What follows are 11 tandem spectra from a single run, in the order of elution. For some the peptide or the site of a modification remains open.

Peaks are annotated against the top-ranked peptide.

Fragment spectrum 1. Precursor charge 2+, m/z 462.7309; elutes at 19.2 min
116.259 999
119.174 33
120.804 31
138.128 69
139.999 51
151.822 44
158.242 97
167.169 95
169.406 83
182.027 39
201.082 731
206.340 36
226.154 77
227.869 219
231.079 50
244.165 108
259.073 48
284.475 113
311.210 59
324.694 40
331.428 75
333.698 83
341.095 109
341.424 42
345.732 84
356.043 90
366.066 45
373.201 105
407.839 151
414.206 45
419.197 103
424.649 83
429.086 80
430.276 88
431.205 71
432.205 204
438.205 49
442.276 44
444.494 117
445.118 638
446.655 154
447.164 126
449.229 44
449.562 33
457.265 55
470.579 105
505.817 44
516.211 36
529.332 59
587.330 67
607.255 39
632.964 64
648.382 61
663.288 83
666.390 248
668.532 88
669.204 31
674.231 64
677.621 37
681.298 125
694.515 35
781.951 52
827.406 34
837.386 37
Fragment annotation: 666.39 y(6), 681.30 b(6), 244.17 y(2), 333.70 y(6)^2, 663.29 b(6)-H2O, 226.15 y(2)-H2O, 648.38 y(6)-H2O, 529.33 y(5), 231.08 a(2), 259.07 b(2), 414.21 y(7)^2, 324.69 y(6)-H2O^2, 827.41 y(7)
Shortlist: {"PC[+58.0055]HTALPK": "uncertain, 45%", "none of these": "uncertain, 55%"}

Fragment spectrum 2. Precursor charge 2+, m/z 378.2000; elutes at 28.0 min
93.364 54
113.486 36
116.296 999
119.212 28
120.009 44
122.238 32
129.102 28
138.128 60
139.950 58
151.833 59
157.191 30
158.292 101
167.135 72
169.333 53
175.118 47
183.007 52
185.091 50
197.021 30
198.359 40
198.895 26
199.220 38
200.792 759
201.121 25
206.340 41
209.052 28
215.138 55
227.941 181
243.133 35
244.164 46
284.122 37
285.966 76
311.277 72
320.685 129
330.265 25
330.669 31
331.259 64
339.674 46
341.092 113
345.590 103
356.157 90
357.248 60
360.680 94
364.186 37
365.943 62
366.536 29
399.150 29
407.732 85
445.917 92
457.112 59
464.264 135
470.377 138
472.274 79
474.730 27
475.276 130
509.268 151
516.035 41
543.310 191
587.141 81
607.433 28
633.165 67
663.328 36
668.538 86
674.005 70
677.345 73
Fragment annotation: 543.31 y(5), 320.69 y(6)^2, 472.27 y(4), 357.25 y(3), 185.09 a(2), 244.16 y(2), 284.12 b(3), 399.15 b(4), 129.10 y(1)-H2O
Shortlist: {"N(+0.98)PADLPK": "favoured, 80%", "none of these": "outside chance, 20%"}

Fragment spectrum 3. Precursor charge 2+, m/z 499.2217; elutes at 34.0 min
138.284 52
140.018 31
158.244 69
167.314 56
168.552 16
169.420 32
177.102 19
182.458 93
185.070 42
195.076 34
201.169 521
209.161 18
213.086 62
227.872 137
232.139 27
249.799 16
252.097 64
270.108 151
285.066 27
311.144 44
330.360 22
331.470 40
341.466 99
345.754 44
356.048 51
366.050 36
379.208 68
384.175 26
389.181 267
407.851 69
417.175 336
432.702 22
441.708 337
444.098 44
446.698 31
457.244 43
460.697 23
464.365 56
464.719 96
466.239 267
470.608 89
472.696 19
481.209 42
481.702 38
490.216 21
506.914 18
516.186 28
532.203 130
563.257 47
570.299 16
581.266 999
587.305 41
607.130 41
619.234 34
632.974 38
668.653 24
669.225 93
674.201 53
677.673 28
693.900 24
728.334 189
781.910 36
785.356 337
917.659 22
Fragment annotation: 581.27 y(5), 441.71 y(8)^2, 785.36 y(7), 417.18 b(4), 466.24 y(4), 389.18 a(4), 728.33 y(6), 270.11 b(3), 532.20 b(5), 379.21 y(3), 252.10 b(3)-H2O, 213.09 b(2), 563.26 y(5)-H2O, 195.08 b(2)-H2O, 619.23 b(6), 232.14 y(2), 384.18 y(7)-H2O^2, 432.70 y(8)-H2O^2, 490.22 prec-H2O^2
Shortlist: {"N(+0.98)PGFDSFGR": "secure, 99%"}

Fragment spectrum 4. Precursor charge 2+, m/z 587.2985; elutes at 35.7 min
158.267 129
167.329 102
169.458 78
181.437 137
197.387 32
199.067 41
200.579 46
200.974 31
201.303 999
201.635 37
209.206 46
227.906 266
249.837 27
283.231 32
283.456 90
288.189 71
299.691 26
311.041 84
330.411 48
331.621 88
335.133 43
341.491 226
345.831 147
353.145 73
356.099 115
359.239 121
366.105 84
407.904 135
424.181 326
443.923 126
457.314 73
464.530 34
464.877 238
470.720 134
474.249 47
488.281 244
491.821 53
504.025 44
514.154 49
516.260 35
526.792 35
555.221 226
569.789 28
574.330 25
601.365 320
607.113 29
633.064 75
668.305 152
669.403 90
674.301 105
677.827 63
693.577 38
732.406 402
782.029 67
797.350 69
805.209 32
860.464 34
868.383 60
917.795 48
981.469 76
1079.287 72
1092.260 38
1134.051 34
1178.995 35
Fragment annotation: 732.41 y(6), 424.18 b(5)-H2O, 601.37 y(5), 488.28 y(4), 555.22 b(6)-H2O, 668.31 b(7)-H2O, 359.24 y(3), 981.47 b(10)-H2O, 353.15 b(4)-H2O, 797.35 b(8)-H2O, 868.38 b(9)-H2O, 474.25 y(9)^2, 860.46 y(8)
Shortlist: {"EPSGAMLEALR": "secure, 99%"}

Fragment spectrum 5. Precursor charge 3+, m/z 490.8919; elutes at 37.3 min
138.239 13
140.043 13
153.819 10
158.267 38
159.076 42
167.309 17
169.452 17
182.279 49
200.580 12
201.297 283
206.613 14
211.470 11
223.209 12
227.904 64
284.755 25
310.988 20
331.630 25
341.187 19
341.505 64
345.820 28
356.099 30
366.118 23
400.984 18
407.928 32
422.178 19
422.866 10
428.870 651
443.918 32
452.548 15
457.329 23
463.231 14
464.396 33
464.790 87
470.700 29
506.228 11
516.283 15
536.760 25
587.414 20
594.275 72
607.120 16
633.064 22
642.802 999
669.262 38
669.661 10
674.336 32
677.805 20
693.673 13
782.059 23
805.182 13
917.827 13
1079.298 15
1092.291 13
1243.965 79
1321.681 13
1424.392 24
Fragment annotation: 642.80 y(10)^2, 428.87 y(10)^3, 594.28 y(9)^2, 159.08 a(2), 536.76 y(8)^2, 422.18 y(3), 452.55 y(11)^3, 463.23 y(7)^2
Shortlist: {"DAPDFFKDIEHH": "favoured, 75%", "none of these": "outside chance, 25%"}

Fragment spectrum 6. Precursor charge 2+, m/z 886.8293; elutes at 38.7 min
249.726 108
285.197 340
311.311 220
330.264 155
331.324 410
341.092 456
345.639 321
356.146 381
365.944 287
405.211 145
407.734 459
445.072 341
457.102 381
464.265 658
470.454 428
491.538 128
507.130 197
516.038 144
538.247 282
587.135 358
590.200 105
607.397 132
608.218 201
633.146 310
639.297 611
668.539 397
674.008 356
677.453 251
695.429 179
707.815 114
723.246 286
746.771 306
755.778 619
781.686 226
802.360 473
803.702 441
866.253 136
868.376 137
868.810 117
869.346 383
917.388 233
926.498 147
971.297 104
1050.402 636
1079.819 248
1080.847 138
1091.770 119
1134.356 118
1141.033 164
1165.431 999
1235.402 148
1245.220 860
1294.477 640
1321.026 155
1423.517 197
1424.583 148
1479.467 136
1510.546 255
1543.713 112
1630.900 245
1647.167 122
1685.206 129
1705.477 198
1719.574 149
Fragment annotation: 1165.43 y(9), 1294.48 y(10), 1050.40 y(8), 755.78 y(12)^2, 639.30 y(5), 802.36 y(6), 746.77 y(12)-H2O^2, 723.25 b(6), 538.25 y(4), 1510.55 y(12), 608.22 b(5), 1423.52 y(11), 1235.40 b(10), 405.21 y(3)-H2O, 1479.47 b(12), 866.25 b(7)-H2O, 1134.36 b(9), 971.30 b(8)
Shortlist: {"DFSEEDC[+58.0055]SYTDQ[+0.9840]FK": "probable, 85%", "none of these": "outside chance, 15%"}

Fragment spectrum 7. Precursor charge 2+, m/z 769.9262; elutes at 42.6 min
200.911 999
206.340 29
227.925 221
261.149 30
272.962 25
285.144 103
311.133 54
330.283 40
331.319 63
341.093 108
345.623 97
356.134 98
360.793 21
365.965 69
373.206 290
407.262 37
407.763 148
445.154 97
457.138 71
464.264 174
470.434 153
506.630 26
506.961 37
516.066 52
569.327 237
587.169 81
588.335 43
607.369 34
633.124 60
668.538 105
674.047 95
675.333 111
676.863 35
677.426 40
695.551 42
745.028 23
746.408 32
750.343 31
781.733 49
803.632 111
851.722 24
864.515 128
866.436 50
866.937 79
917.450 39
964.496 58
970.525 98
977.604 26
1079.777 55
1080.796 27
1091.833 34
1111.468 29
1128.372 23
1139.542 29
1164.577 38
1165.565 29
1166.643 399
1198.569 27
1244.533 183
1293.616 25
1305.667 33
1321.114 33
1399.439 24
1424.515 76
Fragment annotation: none made
Shortlist: unknown

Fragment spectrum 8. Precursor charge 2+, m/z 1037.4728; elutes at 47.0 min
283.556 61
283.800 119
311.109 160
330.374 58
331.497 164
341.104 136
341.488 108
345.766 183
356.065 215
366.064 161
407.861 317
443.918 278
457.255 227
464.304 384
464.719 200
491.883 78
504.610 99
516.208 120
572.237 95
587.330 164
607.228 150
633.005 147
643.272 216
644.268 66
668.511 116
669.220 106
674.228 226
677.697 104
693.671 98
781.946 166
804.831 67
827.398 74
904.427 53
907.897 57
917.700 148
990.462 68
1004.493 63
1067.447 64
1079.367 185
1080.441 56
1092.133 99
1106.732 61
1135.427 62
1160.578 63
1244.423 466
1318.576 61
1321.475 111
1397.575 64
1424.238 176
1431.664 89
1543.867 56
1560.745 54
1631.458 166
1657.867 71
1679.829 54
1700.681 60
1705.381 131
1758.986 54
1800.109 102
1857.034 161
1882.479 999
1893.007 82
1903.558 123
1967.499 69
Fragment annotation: 643.27 y(5), 572.24 y(4), 1431.66 b(12), 827.40 y(7), 990.46 y(8), 1397.58 y(11), 1318.58 b(11), 1700.68 y(14)
Shortlist: {"FILSTDYDEYAIAYTC[+58.0055]K": "probable, 90%"}

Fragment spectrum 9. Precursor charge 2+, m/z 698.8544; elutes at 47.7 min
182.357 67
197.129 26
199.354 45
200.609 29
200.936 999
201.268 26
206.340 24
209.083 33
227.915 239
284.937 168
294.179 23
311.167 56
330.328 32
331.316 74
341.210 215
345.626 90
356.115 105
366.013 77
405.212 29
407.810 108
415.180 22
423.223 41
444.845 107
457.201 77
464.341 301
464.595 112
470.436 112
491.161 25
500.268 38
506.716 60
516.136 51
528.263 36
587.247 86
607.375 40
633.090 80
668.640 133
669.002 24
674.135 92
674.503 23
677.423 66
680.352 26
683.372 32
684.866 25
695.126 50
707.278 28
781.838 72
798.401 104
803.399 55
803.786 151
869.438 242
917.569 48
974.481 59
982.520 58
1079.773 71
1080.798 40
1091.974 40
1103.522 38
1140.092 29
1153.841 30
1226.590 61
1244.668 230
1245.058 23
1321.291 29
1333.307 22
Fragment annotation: 869.44 y(7), 798.40 y(6), 1226.59 y(10), 974.48 b(9), 982.52 y(8), 423.22 y(3), 500.27 a(5), 1103.52 b(10), 528.26 b(5), 683.37 y(5), 405.21 y(3)-H2O, 294.18 y(2), 415.18 b(4)
Shortlist: {"VAN(+0.98)EIADFLEFK": "probable, 90%"}

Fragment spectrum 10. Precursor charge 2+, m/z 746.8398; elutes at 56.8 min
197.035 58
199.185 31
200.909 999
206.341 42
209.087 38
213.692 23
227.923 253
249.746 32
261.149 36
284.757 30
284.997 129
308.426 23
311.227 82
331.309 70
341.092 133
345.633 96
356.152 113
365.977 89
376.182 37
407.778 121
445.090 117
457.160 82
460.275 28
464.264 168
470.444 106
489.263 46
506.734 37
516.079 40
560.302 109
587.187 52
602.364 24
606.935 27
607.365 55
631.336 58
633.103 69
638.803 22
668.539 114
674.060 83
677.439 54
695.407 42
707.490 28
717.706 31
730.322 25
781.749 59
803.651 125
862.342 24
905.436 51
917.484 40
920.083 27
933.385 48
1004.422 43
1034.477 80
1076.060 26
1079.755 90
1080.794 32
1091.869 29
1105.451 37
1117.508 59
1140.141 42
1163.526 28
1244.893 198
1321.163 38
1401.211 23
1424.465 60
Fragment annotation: 560.30 y(6), 1034.48 y(10), 1117.51 b(10), 631.34 y(7), 905.44 y(9), 933.39 b(8), 489.26 y(5), 1004.42 b(9), 376.18 y(4), 1163.53 y(11), 862.34 b(7), 638.80 y(12)^2
Shortlist: {"N[+0.9840]TLEEC[+58.0055]LAALDGGK": "favoured, 80%", "none of these": "outside chance, 20%"}

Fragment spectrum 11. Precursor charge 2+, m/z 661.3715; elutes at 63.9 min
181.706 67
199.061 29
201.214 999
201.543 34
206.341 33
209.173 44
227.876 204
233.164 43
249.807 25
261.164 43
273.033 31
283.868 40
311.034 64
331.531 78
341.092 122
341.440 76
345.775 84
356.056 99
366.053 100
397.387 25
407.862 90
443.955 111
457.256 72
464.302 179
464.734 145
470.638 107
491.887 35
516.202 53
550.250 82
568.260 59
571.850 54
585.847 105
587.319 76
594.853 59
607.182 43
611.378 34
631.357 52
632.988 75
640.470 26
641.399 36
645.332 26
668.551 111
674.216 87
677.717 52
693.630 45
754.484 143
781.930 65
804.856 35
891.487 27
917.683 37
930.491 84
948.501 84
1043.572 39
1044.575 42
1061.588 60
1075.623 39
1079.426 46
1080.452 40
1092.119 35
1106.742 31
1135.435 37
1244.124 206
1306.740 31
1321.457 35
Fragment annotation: 754.48 b(7), 948.50 y(9), 930.49 y(9)-H2O, 550.25 y(5)-H2O, 1061.59 y(10), 568.26 y(5), 233.16 a(2), 261.16 b(2), 1044.58 y(10)-H2O isotope, 1043.57 y(10)-H2O, 1075.62 b(10), 641.40 b(6), 891.49 y(8)
Shortlist: {"FILGPLLSFSLD": "probable, 90%"}

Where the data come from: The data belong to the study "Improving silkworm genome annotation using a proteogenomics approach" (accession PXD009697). Organism: Bombyx mori. Proteogenomic reannotation of the silkworm genome using about 9.8 million mass spectra pooled from earlier proteomics analyses of many silkworm tissues (silk glands, gonads, head, brain, endocrine glands, hemolymph, fat body, embryo) of domestic silkworm and posterior silk gland of wild silkworm. Spectra were searched to find new genes, splice variants and corrected gene models. The sample was digested using trypsin. Instrument | LTQ Orbitrap.